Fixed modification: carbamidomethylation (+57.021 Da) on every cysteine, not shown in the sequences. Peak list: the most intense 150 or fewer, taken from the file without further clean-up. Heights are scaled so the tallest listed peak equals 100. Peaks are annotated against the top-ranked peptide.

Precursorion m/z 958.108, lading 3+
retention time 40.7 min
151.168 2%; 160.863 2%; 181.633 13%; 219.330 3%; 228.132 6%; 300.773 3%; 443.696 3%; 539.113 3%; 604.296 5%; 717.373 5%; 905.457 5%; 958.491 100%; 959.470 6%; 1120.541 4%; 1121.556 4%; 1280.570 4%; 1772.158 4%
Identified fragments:
y5: 604.30
y6 +L: 717.37
y8 +ST: 905.46
y10 +TN: 1120.54
y11 +C: 1280.57
b2 +NL: 228.13
Leading candidate: NLVTM(+15.99)TTSTPISDNTCTNSTLEDNVK
Certainty: weak
Lower-ranked matches: nothing close

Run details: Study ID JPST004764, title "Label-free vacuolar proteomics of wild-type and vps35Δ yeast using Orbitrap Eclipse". The sample was sourced from Saccharomyces cerevisiae. Experimental condition: strain: BY4741; material: isolated vacuoles; genotype: vps35 deletion; time: stationary phase. The enzyme used for digestion was trypsin. Acquisition details: instrument Orbitrap Eclipse, fragmentation HCD.